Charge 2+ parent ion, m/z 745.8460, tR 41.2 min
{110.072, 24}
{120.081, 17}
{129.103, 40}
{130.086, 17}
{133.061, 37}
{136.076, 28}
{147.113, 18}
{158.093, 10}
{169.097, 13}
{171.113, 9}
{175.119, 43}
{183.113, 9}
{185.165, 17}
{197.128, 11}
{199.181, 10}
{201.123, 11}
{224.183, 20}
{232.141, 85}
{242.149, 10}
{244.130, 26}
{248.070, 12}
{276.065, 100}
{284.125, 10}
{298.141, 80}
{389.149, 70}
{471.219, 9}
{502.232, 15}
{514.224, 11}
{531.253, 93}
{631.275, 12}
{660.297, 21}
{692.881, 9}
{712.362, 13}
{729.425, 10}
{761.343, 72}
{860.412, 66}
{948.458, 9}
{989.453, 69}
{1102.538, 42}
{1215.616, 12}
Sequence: DC[Carbamidomethyl]LLEVTEPSDGR (prob. 99%)
Modifications: carbamidomethylation on C2; Elemental formula: C60H99N17O25S; Precursor mass error: +3.7 ppm; Matched intensity: 63%; Backbone bonds with an ion: 9 of 12; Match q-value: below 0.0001; Measured neutral mass: 1489.677 Da
Interpreted peaks: 158.093 is y1-NH3, 175.119 is y1, 183.113 is int VT-H2O, 201.123 is int VT, 232.141 is y2, 248.070 is a2, 276.065 is b2, 389.149 is b3, 502.232 is b4, 514.224 is y5-NH3, 531.253 is y5, 631.275 is b5, 660.297 is y6, 761.343 is y7, 860.412 is y8, 989.453 is y9, 1102.538 is y10, 1215.616 is y11

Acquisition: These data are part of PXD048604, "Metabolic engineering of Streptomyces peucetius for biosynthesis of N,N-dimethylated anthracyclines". Sample from Streptomyces peucetius subsp. caesius. Peptides were produced with trypsin as the protease. How were the spectra acquired? On Q Exactive HF, using HCD.